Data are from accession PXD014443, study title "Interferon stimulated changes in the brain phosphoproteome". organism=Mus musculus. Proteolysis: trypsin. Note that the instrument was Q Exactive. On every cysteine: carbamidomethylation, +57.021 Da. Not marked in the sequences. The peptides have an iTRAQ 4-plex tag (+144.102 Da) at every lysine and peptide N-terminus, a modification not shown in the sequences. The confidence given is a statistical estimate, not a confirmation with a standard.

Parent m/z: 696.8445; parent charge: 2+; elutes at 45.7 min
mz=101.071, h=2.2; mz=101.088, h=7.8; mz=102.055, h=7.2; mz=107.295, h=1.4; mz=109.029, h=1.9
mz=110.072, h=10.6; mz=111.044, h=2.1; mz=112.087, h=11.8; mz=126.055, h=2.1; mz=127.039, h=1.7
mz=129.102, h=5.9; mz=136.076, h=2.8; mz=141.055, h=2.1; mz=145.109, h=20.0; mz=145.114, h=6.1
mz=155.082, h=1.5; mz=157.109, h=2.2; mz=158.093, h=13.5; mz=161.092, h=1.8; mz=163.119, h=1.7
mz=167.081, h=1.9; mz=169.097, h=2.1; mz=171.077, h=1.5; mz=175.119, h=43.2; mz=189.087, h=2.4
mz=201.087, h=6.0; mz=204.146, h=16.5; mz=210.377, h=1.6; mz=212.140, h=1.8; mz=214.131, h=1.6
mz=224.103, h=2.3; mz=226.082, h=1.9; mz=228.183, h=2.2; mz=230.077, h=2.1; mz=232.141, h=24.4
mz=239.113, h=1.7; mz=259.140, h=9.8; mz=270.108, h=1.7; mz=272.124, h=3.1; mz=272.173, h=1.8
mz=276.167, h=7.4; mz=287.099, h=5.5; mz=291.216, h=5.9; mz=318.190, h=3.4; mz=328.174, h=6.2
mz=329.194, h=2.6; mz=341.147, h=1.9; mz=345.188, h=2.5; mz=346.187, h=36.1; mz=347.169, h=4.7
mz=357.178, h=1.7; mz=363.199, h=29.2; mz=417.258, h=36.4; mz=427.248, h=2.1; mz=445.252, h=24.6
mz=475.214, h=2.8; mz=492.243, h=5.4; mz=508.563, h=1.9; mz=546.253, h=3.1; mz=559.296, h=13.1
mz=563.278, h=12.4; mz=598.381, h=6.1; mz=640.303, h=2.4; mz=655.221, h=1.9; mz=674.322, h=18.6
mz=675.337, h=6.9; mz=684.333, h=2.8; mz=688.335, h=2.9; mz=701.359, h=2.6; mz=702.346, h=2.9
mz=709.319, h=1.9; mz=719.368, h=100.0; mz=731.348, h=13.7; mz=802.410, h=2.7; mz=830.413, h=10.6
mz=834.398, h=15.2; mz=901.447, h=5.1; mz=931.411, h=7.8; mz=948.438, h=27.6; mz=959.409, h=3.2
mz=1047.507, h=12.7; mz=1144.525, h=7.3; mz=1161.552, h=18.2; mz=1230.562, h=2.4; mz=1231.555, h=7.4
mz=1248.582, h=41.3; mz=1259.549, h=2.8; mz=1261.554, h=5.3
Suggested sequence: SNVNDGVAQ[Deamidated]STR, 0.99
Elemental formula: C52[13C]3H93N18[15N]O23
Mass error: -1.3 ppm
Matched intensity: 76%
Bond coverage: 11 of 11
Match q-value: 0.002
From protein: Triosephosphate isomerase (Tpi1, P17751)
Order not fixed by the main ion series: none
Interpreted peaks: y7 at 719.37, y1 at 175.12, a3 at 417.26, b2 at 346.19, y3 at 363.20, y9 at 948.44, b3 at 445.25, b1 at 232.14, whole tag at 145.11, b5 at 674.32, y11 at 1161.55, a1 at 204.15, y8 at 834.40, b6 at 731.35, y1-NH3 at 158.09, b4 at 559.30, y10 at 1047.51, y5 at 563.28, imm R-NH3 at 112.09, b7 at 830.41, y2-NH3 at 259.14, y9-NH3 at 931.41, y2 at 276.17, y11-NH3 at 1144.53, b2-H2O at 328.17, internal-AQ[Deamidated] at 201.09, internal-NDG at 287.10, y4 at 492.24, b8 at 901.45, a2 at 318.19, y5-NH3 at 546.25, internal-DGV at 272.12, y7-NH3 at 702.35, p-NH3^2 at 688.34, y4-NH3 at 475.21, y7-H2O at 701.36, y3-H2O at 345.19, internal-ST at 189.09, y1-H2O at 157.11, internal-ND at 230.08, internal-ST-CO at 161.09, internal-GVAQ[Deamidated] at 357.18, internal-ST-H2O at 171.08